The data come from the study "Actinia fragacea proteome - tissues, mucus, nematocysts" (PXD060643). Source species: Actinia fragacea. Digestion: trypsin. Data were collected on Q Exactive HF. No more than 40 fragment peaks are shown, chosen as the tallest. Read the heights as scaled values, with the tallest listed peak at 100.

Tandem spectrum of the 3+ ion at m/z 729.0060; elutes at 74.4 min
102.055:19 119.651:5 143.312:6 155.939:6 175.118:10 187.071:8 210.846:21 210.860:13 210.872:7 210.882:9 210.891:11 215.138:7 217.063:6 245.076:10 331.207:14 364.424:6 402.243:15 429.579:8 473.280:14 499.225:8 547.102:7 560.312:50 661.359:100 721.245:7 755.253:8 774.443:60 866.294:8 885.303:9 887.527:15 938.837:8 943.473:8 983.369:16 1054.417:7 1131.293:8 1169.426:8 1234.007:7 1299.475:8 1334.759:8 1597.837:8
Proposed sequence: N(+0.98)SVGSDC(+57.02)YVADEIITSAAGVR 95%
Modifications: deamidation on N1 and carbamidomethylation on C7; Molecular formula: C90H145N25O36S; Calculated mass: 2184.0005 Da; Backbone bonds with an ion: 12 of 20; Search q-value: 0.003; Residues whose order the peaks leave open: N1-C7, Y8-V9, G19-V20
Explained peaks:
y1	175.118
y3	331.207
y4	402.243
y5	473.280
y6	560.312
y7	661.359
y8	774.443
y9	887.527
b7	721.245
b9	983.369
b10	1054.417
b11	1169.426
b8-H2O	866.294
AD internal	187.071
IT internal	215.138
DE internal	245.076
imm E	102.055